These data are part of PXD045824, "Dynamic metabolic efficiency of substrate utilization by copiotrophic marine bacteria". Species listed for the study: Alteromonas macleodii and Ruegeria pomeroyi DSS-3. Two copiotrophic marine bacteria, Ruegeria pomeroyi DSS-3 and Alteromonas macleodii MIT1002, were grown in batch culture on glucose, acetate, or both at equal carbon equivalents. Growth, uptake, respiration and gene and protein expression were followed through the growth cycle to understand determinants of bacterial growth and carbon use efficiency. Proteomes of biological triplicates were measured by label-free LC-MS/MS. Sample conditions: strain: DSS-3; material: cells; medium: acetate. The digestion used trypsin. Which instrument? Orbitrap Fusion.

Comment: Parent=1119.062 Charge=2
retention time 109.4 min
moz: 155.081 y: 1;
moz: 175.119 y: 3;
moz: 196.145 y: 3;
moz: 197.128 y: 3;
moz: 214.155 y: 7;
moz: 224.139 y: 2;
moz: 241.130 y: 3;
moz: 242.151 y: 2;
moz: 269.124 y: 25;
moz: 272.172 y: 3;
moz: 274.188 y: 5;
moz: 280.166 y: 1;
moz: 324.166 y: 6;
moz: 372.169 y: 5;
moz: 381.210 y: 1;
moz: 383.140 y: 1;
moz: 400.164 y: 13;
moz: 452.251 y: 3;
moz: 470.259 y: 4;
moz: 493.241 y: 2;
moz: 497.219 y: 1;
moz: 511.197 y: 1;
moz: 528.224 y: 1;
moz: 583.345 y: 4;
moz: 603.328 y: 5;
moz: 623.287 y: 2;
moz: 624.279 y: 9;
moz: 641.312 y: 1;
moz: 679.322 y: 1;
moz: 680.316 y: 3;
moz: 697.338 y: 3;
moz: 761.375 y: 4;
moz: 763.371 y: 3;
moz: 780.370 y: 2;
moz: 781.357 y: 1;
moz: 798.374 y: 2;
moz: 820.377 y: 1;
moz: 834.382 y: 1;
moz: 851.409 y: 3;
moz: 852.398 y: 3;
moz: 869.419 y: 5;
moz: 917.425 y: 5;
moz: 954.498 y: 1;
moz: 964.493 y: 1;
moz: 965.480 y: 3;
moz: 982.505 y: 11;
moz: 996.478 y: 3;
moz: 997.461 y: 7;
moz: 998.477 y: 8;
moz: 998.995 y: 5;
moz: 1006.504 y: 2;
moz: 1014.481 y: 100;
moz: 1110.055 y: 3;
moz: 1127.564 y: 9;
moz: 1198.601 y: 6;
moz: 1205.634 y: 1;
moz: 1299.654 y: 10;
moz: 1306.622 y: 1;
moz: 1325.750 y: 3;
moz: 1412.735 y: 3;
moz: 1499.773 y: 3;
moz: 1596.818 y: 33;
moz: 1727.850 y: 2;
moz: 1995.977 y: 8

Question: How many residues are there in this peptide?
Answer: A total of 21 residues.

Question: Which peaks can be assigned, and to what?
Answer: y(1) +R 175.12; y(2) +P 272.17; y(5) +PFS 603.33; y(7) +GC(cam) 820.38; y(8) +P 917.43; y(9) +P 1014.48; y(10) +I 1127.56; y(11) +A 1198.60; y(12) +T 1299.65; y(13) +L 1412.74; y(14) +S 1499.77; y(15) +P 1596.82; y(16) +M 1727.85; y(19) +PGN 1995.98; b(2) +QI 242.15; b(6) 641.31; y(9)-H2O 996.48; y(9)-NH3 997.46; b(2)-H2O 224.14; b(5)-NH3 493.24; b(6)-NH3 624.28; b(12)-H2O 1205.63; a(2) 214.16; precursor-H2O(2+) 1110.06; int(PG) 155.08; int(PGN) 269.12; int(PGNM) 400.16; int(PSLTA) 470.26; int(PGNMP) 497.22; int(PSLTAI) 583.35

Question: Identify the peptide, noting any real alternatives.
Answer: QIPGNMPSLTAIPPGC(cam)PFSPR
Confidence: confident, 99%
Could also be: n/a

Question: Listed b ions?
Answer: b2 and b6.

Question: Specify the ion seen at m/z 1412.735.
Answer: m/z 1412.735 is assigned as y(13), that is, the last 13 residues (LTAIPPGCPFSPR), charge 1+.